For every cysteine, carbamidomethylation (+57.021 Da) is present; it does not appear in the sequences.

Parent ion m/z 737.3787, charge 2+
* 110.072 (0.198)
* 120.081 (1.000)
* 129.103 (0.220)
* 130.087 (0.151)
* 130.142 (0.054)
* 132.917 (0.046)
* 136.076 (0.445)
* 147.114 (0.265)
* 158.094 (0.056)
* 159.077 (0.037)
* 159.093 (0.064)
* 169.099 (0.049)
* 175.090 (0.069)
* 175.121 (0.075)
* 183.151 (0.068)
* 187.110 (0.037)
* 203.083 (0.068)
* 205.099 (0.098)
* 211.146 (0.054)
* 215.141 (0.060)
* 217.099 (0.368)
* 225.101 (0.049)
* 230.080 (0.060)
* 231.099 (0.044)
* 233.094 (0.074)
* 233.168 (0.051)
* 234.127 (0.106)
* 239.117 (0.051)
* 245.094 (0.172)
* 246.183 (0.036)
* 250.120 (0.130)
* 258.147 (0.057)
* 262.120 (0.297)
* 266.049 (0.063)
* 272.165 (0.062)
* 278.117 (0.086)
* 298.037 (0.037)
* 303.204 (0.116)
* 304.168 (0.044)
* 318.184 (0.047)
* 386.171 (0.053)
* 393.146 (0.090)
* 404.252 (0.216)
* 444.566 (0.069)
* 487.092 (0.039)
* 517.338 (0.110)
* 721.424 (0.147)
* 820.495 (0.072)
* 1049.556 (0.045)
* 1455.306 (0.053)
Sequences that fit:
* FNYNDVGFITGVK | 99%
PTMs: none
Chemical formula: C69H100N16O20
Matched intensity: 68%
Precursor neutral mass: 1472.743 Da
Peptide ends: one end was not made by the enzyme
Peak assignments: 120.081 imm(F); 136.076 imm(Y); 262.120 b2; 147.114 y1; 129.103 y1-H2O; 404.252 y4; 245.094 b2-NH3; 130.087 y1-NH3; 721.424 y7; 250.120 int. NY-CO; 303.204 y3; 517.338 y5; 234.127 a2; 205.099 int. GF; 278.117 int. NY; 820.495 y8; 215.141 int. IT; 230.080 int. ND; 258.147 int. TGV; 386.171 int. NDVG; 318.184 int. GFI; 1049.556 y10; 304.168 int. VGF; 159.077 int. TG; 246.183 y2

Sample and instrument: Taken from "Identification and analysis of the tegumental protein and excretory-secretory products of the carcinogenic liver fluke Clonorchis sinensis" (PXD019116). Species listed for the study: Rattus norvegicus and Clonorchis sinensis. The sample: time: adult stage. enzyme=trypsin. Instrument used: LTQ Orbitrap Elite.